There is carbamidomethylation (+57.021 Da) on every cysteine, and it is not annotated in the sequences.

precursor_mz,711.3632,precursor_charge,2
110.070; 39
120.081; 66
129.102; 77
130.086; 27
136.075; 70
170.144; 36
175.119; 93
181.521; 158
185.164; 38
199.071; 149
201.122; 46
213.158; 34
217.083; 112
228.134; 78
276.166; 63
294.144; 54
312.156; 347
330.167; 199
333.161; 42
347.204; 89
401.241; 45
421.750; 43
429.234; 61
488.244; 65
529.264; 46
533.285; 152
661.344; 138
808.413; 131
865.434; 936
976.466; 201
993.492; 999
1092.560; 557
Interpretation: ESIVQGFQWATR (confidence 99%)
Monoisotopic mass: 1420.7099 Da | Error: +1.4 ppm | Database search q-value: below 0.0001 | Taxon: Toxoplasma gondii | Precursor neutral mass: 1420.712 Da | Order taken from the database: E1-S2
Explained peaks:
Imm-F: 120.081
y1: 175.119
internal IV-CO: 185.164
b2-H2O: 199.071
internal SI: 201.122
internal IV: 213.158
b2: 217.083
internal VQ: 228.134
y2: 276.166
b3-H2O: 312.156
b3: 330.167
y3: 347.204
a4: 401.241
b4: 429.234
y8-H2O^2: 488.244
y4: 533.285
y5: 661.344
y6: 808.413
y7: 865.434
y8-NH3: 976.466
y8: 993.492
y9: 1092.560

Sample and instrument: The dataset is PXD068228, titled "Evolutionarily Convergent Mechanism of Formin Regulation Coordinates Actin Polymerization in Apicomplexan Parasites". Organism of origin: Toxoplasma gondii ME49. Sample conditions: strain: ME49; extract: in-gel tryptic digest. Enzyme used for proteolysis: trypsin. Data acquired on Orbitrap Eclipse.